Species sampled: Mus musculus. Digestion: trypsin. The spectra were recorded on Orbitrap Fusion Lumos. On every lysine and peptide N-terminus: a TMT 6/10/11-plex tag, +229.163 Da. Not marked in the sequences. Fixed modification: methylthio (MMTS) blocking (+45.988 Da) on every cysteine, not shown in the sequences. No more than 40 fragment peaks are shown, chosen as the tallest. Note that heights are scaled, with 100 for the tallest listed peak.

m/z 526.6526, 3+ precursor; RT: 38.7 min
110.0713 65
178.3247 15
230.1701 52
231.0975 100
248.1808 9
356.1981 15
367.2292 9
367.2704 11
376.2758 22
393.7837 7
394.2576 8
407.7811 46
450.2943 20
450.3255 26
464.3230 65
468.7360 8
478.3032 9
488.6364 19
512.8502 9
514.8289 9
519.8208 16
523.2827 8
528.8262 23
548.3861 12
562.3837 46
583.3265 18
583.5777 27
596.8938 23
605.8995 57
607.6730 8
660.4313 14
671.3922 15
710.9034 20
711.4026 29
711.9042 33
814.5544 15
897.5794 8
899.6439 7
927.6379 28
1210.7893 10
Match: KVQIPVSHPD (99%)
Protein match: Tight junction protein 1 (Tjp1, P39447)
Location: 111-120
Organism: Mus musculus
Measured neutral mass: 1576.936 Da
Specificity: one end was not made by the enzyme
Fragment ions: 110.0713 is Imm-H; 230.1701 is tag ion; 231.0975 is y2; 407.7811 is b3^2; 464.3230 is b4^2; 512.8502 is b5^2; 562.3837 is b6^2; 596.8938 is b7-H2O^2; 605.8995 is b7^2; 814.5544 is b3; 899.6439 is a4; 927.6379 is b4; 1210.7893 is b7